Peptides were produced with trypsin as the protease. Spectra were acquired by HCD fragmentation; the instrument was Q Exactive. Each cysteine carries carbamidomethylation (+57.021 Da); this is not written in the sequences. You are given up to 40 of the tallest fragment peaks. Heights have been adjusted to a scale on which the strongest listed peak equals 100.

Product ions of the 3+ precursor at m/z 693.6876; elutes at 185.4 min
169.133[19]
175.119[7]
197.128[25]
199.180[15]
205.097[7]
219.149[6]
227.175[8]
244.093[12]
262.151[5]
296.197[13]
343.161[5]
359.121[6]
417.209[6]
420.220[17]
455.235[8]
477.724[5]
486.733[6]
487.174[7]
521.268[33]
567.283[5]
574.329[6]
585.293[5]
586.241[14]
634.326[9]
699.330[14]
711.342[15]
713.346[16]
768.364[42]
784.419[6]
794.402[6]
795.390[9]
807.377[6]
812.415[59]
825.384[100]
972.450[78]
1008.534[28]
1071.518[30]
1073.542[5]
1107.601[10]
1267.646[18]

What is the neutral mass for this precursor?
A neutral mass of 2078.041 Da follows from (m/z − 1.00728) × 3.

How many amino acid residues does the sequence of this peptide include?
19 residues.

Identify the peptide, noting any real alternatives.
LIDQDQVPVVFGGW[Trp->Kynurenin]TSASR 0.90

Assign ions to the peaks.
m/z 169.133: internal VP-28
m/z 175.119: y1
m/z 197.128: internal VP
m/z 199.180: a2
m/z 205.097: internal FG
m/z 227.175: b2
m/z 244.093: internal DQ
m/z 262.151: y2
m/z 296.197: internal VPV
m/z 343.161: internal DQV
m/z 359.121: internal DQD
m/z 420.220: y4
m/z 477.724: y9-18^2
m/z 486.733: y9^2
m/z 487.174: internal DQDQ
m/z 521.268: y5
m/z 567.283: b5-18
m/z 585.293: b5
m/z 634.326: y12^2
m/z 711.342: y6
m/z 713.346: b6
m/z 768.364: y7
m/z 784.419: a7
m/z 794.402: b7-18
m/z 795.390: b7-17
m/z 807.377: y8-18
m/z 812.415: b7
m/z 825.384: y8
m/z 972.450: y9
m/z 1008.534: b9
m/z 1071.518: y10
m/z 1107.601: b10
m/z 1267.646: y12